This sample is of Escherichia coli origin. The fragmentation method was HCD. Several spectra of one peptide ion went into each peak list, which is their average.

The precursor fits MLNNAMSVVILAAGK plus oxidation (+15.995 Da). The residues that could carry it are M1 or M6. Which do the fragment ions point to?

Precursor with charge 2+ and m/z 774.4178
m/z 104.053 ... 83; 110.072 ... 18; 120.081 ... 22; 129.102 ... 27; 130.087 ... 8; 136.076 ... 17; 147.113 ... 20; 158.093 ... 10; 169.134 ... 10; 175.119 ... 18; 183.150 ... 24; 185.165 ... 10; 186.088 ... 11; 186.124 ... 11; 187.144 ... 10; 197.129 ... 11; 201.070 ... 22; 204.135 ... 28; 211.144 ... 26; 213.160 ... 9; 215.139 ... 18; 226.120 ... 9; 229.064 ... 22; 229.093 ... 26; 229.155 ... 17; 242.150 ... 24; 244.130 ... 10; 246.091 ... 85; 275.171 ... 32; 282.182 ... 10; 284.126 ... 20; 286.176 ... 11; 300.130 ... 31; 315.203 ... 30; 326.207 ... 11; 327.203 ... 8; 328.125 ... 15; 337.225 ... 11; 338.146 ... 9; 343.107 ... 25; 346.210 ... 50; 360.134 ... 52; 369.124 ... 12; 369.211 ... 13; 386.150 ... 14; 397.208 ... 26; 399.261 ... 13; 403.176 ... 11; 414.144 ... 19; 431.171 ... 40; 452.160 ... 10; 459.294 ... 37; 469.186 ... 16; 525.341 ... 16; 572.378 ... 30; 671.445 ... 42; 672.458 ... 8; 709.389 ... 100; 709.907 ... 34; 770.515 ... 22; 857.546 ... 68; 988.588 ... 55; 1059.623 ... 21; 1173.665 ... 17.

The site is M1: M[+15.9949]LNNAMSVVILAAGK. When tested against y10 at 988.588, y11 at 1059.623 and y12 at 1173.665, the placement at M1 holds and the placement at M6 does not.

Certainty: near certain
Annotation: 104.053 (imm(M)), 857.546 (y9), 988.588 (y10), 346.210 (y4), 671.445 (y7), 431.171 (int. NNAM), 459.294 (y5), 275.171 (y3), 300.130 (int. NNA), 572.378 (y6), 204.135 (y2), 129.102 (y1-H2O), 770.515 (y8), 1059.623 (y11), 147.113 (y1), 1173.665 (y12), 399.261 (int. SVVI), 286.176 (int. SVV), 197.129 (b2-CH4SO), 186.124 (y2-H2O), 672.458 (y7 M+1), 130.087 (y1-NH3)